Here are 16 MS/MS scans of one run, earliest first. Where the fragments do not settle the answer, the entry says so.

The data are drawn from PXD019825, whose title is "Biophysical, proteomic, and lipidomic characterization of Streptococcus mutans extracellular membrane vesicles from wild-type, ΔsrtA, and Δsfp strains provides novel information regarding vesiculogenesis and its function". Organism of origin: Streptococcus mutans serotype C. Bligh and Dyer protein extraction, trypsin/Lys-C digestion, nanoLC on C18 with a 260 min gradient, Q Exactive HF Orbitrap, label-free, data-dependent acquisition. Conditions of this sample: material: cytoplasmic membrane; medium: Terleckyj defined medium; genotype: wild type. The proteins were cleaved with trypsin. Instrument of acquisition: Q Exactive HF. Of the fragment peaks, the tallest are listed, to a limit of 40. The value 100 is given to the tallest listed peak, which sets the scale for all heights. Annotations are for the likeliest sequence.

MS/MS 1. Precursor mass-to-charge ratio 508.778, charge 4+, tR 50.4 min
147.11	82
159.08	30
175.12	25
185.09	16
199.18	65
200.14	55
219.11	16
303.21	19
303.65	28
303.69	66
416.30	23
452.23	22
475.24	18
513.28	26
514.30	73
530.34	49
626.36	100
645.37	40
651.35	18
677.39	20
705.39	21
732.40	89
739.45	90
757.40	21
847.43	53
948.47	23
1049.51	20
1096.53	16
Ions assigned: 175.12 y1, 199.18 a2, 200.14 y3-17(2+), 416.30 y3, 513.28 internal-NRLE, 530.34 y4, 645.37 y5, 732.40 y6, 739.45 b6, 847.43 y7, 948.47 y8, 1049.51 y9
Sequence: IINRLELMTTDSN(deam)NLKR (probable); else IINRLELMTTDSNN(deam)LKR (unlikely)
Positional isomers that this scan does not fully resolve.
Calculated monoisotopic mass: 2031.0783 Da; Share of listed intensity explained: 50%; Backbone bonds with an ion: 9 of 16; Protein match: DUF1797 family protein (SMU_564, Q8DVC8); Species: Streptococcus mutans

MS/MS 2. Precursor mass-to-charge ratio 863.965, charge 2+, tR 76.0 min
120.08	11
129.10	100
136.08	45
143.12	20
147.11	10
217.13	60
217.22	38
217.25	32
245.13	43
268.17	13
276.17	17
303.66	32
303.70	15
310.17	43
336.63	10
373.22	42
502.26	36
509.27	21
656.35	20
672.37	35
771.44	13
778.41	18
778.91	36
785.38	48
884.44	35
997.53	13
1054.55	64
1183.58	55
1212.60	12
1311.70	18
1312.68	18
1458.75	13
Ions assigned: 120.08 immonium F, 129.10 y1-18, 136.08 immonium Y, 143.12 a2, 147.11 y1, 217.13 internal-PF-28, 245.13 internal-PF, 268.17 b3, 276.17 internal-FK, 310.17 y2, 373.22 internal-PFK, 502.26 internal-PFKE, 509.27 y4, 656.35 y11(2+), 672.37 b6, 778.41 y13(2+), 778.91 y13(2+) 13C, 785.38 y6, 884.44 y7, 997.53 y8, 1054.55 y9, 1183.58 y10, 1311.70 y11, 1458.75 y12
Sequence: GLPFKEGLVFEAQYK selected as M+1 (confident)
Calculated monoisotopic mass: 1724.9138 Da; Share of listed intensity explained: 83%; Backbone bonds with an ion: 11 of 14; Protein match: Catabolite control protein A (ccpA, O07329); Species: Streptococcus mutans

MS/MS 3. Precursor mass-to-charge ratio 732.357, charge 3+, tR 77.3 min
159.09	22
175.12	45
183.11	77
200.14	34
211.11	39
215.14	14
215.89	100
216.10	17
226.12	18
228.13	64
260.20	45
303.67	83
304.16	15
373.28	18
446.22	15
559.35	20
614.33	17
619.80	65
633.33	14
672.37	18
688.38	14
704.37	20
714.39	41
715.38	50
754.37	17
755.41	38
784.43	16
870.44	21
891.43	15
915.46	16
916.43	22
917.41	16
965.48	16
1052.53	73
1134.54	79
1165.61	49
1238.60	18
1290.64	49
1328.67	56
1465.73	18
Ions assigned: 200.14 a2, 211.11 b2-17, 228.13 b2, 260.20 y2, 373.28 y3, 559.35 y5, 688.38 y6, 965.48 y8, 1052.53 y9, 1165.61 y10, 1328.67 y11, 1465.73 y12
Sequence: LNTDNTAHYISNYEGQ(deam)LLK (probable)
Calculated monoisotopic mass: 2194.0542 Da; Share of listed intensity explained: 32%; Backbone bonds with an ion: 10 of 18; Protein match: Aminopeptidase (IGS65_002615, A0AAX1K4D9); Species: Streptococcus mutans

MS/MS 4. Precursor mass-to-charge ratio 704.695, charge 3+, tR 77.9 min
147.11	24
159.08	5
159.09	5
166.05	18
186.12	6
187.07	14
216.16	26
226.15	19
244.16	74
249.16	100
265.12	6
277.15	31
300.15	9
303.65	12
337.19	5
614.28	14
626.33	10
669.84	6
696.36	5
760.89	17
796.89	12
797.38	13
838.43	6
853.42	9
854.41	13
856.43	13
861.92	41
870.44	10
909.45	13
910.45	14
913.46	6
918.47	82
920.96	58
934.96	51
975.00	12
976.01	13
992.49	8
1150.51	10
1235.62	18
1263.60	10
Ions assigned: 147.11 y1, 159.08 internal-AS, 159.09 immonium W, 226.15 y2-18, 244.16 y2, 249.16 a2, 277.15 b2, 614.28 b5, 853.42 y16-17(2+), 861.92 y16(2+), 870.44 b16(2+), 909.45 y17-18(2+), 918.47 y17(2+), 934.96 b17(2+), 975.00 y18(2+)
Sequence: YILSDASWIAVRPSGTEPK with a sodium ion in place of a proton (+21.982 Da); the site is not settled (possible)

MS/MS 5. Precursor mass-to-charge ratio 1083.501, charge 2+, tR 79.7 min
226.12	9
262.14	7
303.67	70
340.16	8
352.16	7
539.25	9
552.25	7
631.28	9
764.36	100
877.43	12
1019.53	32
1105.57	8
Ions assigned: 226.12 internal-PQ, 262.14 y2, 340.16 internal-PQN, 352.16 b5-18, 539.25 y4, 552.25 b7-18, 764.36 y6, 877.43 y7
Sequence: GTGPGAEM(ox)TGWLNLPQNYDK selected as M+1 (possible); else GTGPGAEM(ox)TGWLN(deam)LPQNYDK (unlikely)
Deamidation and a 13C precursor both add about 1 Da.

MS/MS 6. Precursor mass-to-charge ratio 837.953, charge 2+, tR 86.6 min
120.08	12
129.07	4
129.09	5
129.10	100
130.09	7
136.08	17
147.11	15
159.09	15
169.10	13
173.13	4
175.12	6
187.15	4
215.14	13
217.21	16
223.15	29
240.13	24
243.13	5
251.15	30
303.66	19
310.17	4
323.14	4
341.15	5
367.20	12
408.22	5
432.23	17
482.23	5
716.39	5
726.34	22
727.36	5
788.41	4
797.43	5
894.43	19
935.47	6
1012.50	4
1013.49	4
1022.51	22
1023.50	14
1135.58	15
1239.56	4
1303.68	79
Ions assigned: 120.08 immonium F, 159.09 immonium W, 175.12 y1, 215.14 a2, 243.13 b2, 432.23 y3, 716.39 y12(2+), 788.41 y6, 935.47 y7, 1022.51 y8, 1135.58 y9, 1303.68 y11
Sequence: IEKPALSFLQDAWR selected as M+1 (confident)
Calculated monoisotopic mass: 1672.8937 Da; Share of listed intensity explained: 33%; Backbone bonds with an ion: 8 of 13; Protein match: ABC transporter permease (IGS65_006540, A0AAX1K0T4); Species: Streptococcus mutans

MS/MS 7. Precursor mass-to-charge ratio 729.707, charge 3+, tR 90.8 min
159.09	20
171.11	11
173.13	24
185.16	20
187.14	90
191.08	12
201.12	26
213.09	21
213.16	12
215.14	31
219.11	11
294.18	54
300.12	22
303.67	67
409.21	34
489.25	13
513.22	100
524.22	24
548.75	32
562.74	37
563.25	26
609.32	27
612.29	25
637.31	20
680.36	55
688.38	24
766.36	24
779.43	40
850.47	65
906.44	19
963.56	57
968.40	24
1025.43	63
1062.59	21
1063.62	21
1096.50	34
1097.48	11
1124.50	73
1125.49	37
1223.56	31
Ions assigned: 171.11 internal-AV, 173.13 internal-LS-28, 185.16 internal-VL-28, 201.12 internal-LS, 213.16 internal-VL, 294.18 y2, 409.21 y3, 513.22 b9(2+), 524.22 b4, 562.74 b10(2+), 609.32 y5, 612.29 b11(2+), 637.31 b5, 680.36 y6, 779.43 y7, 850.47 y8, 963.56 y9, 968.40 b8, 1025.43 b9, 1096.50 a10, 1124.50 b10, 1223.56 b11
Sequence: DRHDLSEDGVVLAVATVDFK selected as M+1 (confident)
Calculated monoisotopic mass: 2185.1015 Da; Share of listed intensity explained: 63%; Backbone bonds with an ion: 12 of 19; Protein match: Ribonuclease J (rnj, A0AAX1K145); Species: Streptococcus mutans

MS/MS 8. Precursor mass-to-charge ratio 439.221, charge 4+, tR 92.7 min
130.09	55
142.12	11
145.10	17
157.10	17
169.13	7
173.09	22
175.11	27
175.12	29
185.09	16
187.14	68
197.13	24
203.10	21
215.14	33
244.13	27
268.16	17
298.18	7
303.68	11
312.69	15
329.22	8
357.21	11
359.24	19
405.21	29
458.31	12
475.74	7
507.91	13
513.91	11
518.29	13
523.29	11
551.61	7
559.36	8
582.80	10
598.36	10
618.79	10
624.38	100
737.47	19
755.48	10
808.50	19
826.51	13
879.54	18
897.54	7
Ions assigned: 175.12 y1, 187.14 a2, 197.13 b2-18, 215.14 b2, 405.21 y3, 518.29 y4
Sequence: TLEIAAVLGTNDITER plus a calcium ion in place of two protons (+37.947 Da), site not determined (possible)

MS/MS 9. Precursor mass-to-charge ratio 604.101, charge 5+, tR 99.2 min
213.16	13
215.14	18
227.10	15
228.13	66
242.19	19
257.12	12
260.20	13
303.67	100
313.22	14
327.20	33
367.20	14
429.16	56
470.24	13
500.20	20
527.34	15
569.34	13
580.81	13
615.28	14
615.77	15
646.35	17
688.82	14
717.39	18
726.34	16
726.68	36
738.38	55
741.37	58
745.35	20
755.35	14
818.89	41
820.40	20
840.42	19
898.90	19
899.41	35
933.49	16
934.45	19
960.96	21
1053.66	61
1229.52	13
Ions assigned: 228.13 internal-VAG, 242.19 b2, 257.12 internal-AGQ, 313.22 b3, 367.20 y3, 429.16 internal-PESD, 615.28 y11(2+), 615.77 y11(2+) 13C, 688.82 y12(2+), 738.38 y7, 741.37 b7, 745.35 y13(2+), 818.89 y14(2+), 960.96 y17(2+)
Sequence: IKAPESDVAGQANVFIFPDLQSGNIGYK with a calcium ion in place of two protons (+37.947 Da); the site is not settled (possible)

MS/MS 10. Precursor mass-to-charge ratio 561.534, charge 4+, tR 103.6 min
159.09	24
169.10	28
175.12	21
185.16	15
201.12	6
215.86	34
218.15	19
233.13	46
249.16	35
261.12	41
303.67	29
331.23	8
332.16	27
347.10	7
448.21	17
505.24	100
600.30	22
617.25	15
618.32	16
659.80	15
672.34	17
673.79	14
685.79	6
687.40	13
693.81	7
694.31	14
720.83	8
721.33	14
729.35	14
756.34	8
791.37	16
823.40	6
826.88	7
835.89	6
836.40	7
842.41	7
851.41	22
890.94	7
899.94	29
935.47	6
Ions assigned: no ion series assigned
Sequence: unassigned

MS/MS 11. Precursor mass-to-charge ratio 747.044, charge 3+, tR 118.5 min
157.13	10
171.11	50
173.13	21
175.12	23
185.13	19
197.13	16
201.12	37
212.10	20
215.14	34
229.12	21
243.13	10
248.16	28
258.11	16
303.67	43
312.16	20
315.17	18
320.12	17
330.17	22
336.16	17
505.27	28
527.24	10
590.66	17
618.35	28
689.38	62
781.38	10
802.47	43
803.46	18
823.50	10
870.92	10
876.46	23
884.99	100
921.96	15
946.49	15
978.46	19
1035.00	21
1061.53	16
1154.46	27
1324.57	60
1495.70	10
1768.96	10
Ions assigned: 171.11 b2, 248.16 y2, 312.16 internal-LDT-18, 330.17 internal-LDT, 505.27 y4, 618.35 y5, 689.38 y6, 802.47 y7, 978.46 y17(2+), 1035.00 y18(2+), 1324.57 b12, 1495.70 y13
Sequence: AVLDTLMEQDADILAIQETK plus a sodium ion in place of a proton (+21.982 Da), site not determined (possible)

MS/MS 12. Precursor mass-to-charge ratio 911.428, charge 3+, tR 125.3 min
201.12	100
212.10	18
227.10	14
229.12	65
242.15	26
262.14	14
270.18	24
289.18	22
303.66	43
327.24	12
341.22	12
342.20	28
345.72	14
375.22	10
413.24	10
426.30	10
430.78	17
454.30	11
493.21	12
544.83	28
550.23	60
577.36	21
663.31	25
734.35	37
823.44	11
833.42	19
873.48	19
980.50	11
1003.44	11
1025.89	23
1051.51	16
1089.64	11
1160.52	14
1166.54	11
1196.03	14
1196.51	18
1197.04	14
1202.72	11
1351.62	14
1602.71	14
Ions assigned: 201.12 a2, 229.12 b2, 242.15 internal-AIG, 262.14 y2, 341.22 internal-VAIG, 342.20 b3, 413.24 b4, 493.21 y4, 550.23 y5, 663.31 y6, 734.35 y7, 833.42 y8, 980.50 y9, 1051.51 y10, 1160.52 y23(2+), 1166.54 y11, 1196.03 y24(2+), 1351.62 y13, 1602.71 y16
Sequence: DIIADSIEAAMGGHNADAFVAIGGC(pam)DK (likely)

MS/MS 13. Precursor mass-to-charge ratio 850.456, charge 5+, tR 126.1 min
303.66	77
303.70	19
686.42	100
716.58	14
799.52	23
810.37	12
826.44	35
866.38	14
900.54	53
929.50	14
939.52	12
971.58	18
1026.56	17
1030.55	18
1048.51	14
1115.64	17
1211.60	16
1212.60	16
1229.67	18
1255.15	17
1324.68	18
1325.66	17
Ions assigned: 686.42 y7, 799.52 y8, 900.54 y9, 971.58 y10, 1048.51 b9, 1115.64 y12, 1211.60 b10, 1212.60 b10 13C, 1229.67 y13, 1324.68 b11
Sequence: EKFTSLLNDYLPVPDVKDYIVTPAVAENGSATLGNLALAK selected as M+1 (possible); else EKFTSLLNDYLPVPDVKDYIVTPAVAEN(deam)GSATLGNLALAK (unlikely)
Deamidation and a 13C precursor both add about 1 Da.

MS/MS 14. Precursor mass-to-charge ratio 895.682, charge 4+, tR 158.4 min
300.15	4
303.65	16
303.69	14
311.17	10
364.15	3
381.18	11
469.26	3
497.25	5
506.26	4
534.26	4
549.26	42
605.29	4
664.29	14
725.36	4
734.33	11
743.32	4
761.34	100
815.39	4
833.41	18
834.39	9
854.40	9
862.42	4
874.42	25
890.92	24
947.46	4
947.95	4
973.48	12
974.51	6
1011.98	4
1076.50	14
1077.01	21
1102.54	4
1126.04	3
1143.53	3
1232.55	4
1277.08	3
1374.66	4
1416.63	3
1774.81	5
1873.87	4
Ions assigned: 300.15 internal-AEV, 311.17 internal-PVN, 364.15 internal-AYE, 381.18 y7(2+), 497.25 internal-PVNW, 506.26 a5, 534.26 b5, 549.26 y5, 605.29 b6, 664.29 y6, 725.36 internal-PVNWVE, 734.33 b7, 743.32 y7-18, 761.34 y7, 815.39 b8-18, 833.41 b8, 862.42 y16(2+), 874.42 y8, 890.92 y17(2+), 947.46 y18(2+), 1011.98 y19(2+), 1076.50 y20(2+), 1077.01 y20(2+) 13C, 1102.54 y10, 1126.04 y21(2+)
Sequence: GLAYEAEVPVNWVEELGTAIANEEVLPDGTSER with a sodium ion in place of a proton (+21.982 Da) (unlocalised) (probable)
Protein match: Leucine--tRNA ligase (leuS, Q8DS85); Species: Streptococcus mutans

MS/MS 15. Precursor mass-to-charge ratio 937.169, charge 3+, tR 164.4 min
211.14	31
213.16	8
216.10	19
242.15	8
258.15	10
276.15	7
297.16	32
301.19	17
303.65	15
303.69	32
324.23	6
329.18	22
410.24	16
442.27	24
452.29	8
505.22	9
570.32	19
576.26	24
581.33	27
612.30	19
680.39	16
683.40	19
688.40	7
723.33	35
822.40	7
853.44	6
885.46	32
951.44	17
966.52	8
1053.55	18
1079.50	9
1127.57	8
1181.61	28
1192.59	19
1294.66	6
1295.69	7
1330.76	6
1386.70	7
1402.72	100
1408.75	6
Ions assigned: 211.14 internal-LP, 216.10 b3, 242.15 internal-IQ, 258.15 y2-18, 276.15 y2, 297.16 internal-PAQ, 301.19 a4, 324.23 internal-LLP, 329.18 b4, 410.24 internal-PAQL, 442.27 b5, 452.29 internal-QLLP, 505.22 y4, 570.32 b6, 576.26 y5, 581.33 internal-PIIQE, 680.39 internal-PIIQEV, 683.40 b7, 723.33 y6, 822.40 y7, 885.46 b9, 951.44 y8, 1053.55 b11, 1079.50 y9, 1181.61 b12, 1192.59 y10, 1402.72 y12
Sequence: SAGLIQISDPAQLLPIIQEVFANN(deam)EK (likely); else SAGLIQISDPAQLLPIIQEVFAN(deam)NEK (unlikely)
Positional isomers that this scan does not fully resolve.
Protein match: Aspartyl/glutamyl-tRNA(Asn/Gln) amidotransferase subunit B (gatB, Q8DSG6); Species: Streptococcus mutans

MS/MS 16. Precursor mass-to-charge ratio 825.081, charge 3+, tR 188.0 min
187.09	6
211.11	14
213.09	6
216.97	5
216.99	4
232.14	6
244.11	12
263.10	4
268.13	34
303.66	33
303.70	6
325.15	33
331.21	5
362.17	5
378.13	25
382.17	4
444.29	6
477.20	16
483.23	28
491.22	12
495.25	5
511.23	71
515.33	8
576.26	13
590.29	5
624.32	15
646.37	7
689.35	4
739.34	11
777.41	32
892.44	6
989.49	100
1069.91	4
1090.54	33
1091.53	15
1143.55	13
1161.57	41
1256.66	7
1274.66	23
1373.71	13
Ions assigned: 211.11 b2, 213.09 internal-PD, 232.14 y2, 244.11 internal-GW, 263.10 internal-DF, 268.13 b3, 325.15 b4, 331.21 y3, 362.17 internal-FDV, 378.13 internal-DFD, 444.29 y4, 477.20 internal-DFDV, 483.23 a5, 491.22 internal-LDFD, 495.25 y9(2+), 511.23 b5, 515.33 y5, 624.32 b6, 646.37 y6, 739.34 b7, 777.41 y7, 892.44 y8, 989.49 y9, 1090.54 y10, 1143.55 y11-18, 1161.57 y11, 1256.66 y12-18, 1274.66 y12, 1373.71 y13
Sequence: IN(-nh3)GGWLDFDVVIATPDMMAIVGR (likely)